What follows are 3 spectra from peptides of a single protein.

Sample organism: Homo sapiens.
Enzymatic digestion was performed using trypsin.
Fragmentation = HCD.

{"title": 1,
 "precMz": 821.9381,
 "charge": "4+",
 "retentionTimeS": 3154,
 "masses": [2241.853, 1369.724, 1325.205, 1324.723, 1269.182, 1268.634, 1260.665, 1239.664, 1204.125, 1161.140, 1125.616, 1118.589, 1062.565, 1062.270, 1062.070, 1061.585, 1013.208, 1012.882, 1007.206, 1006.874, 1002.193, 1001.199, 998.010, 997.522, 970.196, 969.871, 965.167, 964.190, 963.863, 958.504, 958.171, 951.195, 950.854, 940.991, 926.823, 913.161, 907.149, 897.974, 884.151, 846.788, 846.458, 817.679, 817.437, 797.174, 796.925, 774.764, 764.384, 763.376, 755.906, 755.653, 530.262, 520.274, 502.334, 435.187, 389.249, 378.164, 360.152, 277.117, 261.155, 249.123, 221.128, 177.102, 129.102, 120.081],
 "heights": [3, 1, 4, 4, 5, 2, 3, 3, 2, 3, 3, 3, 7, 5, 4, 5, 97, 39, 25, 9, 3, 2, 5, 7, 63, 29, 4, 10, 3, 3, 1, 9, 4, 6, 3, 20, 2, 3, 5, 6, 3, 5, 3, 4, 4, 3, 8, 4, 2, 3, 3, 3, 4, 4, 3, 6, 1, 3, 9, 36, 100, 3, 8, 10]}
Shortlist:
  TFEGLSLSEAKKLSSYFHFREPVELKNK (prob. 99%)
Interpreted peaks: 221.128 is a(2) | 1013.208 is y(26) 3+ 13C | 1012.882 is y(26) 3+ | 249.123 is b(2) | 969.871 is y(25) 3+ | 913.161 is y(23) 3+ | 120.081 is imm. F | 261.155 is y(2) | 951.195 is y(24) 3+ 13C | 129.102 is y(1)-H2O | 997.522 is y(16) 2+ | 378.164 is b(3) | 940.991 is y(15) 2+ | 846.788 is y(21) 3+ 13C | 884.151 is y(22) 3+ | 1061.585 is y(17) 2+ | 1269.182 is y(21) 2+ | 817.679 is p-NH3 4+ | 502.334 is y(4) | 435.187 is b(4) | 950.854 is y(24) 3+ | 277.117 is FE internal | 846.458 is y(21) 3+ | 817.437 is y(20) 3+ | 1260.665 is y(21)-NH3 2+ | 1125.616 is y(18) 2+ | 530.262 is b(5)-H2O | 1161.140 is y(19) 2+ | 389.249 is y(3) | 360.152 is b(3)-H2O

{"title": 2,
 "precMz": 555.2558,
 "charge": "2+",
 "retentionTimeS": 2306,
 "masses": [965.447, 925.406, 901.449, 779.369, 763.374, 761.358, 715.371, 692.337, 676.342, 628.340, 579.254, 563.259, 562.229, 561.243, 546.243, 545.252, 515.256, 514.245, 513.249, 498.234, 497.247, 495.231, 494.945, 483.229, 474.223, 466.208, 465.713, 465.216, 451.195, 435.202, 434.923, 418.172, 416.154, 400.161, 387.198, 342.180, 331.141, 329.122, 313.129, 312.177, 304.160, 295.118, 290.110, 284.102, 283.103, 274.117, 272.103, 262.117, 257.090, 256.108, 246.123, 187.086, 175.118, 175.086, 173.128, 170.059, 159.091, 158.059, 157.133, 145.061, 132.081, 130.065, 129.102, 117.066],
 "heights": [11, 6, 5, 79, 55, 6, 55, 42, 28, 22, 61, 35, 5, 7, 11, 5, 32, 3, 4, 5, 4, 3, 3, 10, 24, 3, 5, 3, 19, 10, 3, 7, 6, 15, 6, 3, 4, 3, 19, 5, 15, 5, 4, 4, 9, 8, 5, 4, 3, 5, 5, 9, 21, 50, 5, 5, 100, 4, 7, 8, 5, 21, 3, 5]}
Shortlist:
  GSWSIQM(ox)ER (prob. 99%)
Interpreted peaks: 159.091 is imm. W | 779.369 is y(6) | 579.254 is y(4) | 715.371 is y(6)-CH4SO | 692.337 is y(5) | 515.256 is y(4)-CH4SO | 474.223 is y(7)-H2O 2+ | 628.340 is y(5)-CH4SO | 175.118 is y(1) | 313.129 is b(3)-H2O | 451.195 is y(3) | 400.161 is b(4)-H2O | 304.160 is y(2) | 965.447 is y(7) | 546.243 is p-H2O 2+ | 483.229 is y(7) 2+ | 274.117 is SW internal | 145.061 is b(2) | 561.243 is y(4)-H2O | 418.172 is b(4) | 387.198 is y(3)-CH4SO | 761.358 is y(6)-H2O | 562.229 is y(4)-NH3 | 256.108 is SW-H2O internal | 117.066 is a(2) | 246.123 is SW-CO internal | 901.449 is y(7)-CH4SO | 331.141 is b(3) | 513.249 is b(5)-H2O

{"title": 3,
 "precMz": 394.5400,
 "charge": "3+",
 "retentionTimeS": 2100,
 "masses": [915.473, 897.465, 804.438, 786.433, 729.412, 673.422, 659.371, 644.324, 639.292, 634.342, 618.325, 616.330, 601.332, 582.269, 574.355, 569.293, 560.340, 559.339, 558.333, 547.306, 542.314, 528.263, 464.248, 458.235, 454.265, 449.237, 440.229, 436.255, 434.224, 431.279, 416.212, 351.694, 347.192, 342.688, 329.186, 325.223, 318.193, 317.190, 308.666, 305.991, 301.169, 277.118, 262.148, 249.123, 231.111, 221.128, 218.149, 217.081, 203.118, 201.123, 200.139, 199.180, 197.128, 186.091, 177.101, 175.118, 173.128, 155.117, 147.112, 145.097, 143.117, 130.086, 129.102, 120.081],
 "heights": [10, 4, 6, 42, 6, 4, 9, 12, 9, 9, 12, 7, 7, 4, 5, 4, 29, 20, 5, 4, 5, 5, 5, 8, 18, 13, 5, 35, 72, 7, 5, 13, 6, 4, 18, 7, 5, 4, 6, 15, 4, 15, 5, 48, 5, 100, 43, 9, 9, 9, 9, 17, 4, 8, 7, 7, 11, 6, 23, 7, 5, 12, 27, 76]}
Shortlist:
  TFEGLSLSEAK (prob. 99%)
Interpreted peaks: 221.128 is a(2) | 120.081 is imm. F | 434.224 is y(4) | 249.123 is b(2) | 218.149 is y(2) | 786.433 is y(8)-H2O | 129.102 is y(1)-H2O | 147.112 is y(1) | 277.118 is FE internal | 130.086 is y(1)-NH3 | 915.473 is y(9)-H2O | 217.081 is SE internal | 201.123 is y(2)-NH3 | 200.139 is y(2)-H2O | 634.342 is y(6) | 616.330 is y(6)-H2O | 804.438 is y(8) | 347.192 is y(3) | 308.666 is y(6)-H2O 2+ | 729.412 is y(7)-H2O | 231.111 is b(2)-H2O | 416.212 is y(4)-H2O | 547.306 is y(5)

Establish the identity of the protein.
Radial spoke head protein 9 homolog (RSPH9, Q9H1X1).

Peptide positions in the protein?
TFEGLSLSEAK (172-182), TFEGLSLSEAKKLSSYFHFREPVELKNK (172-199), GSWSIQMER (224-232).

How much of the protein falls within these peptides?
Coverage = 37/276 residues = 13%.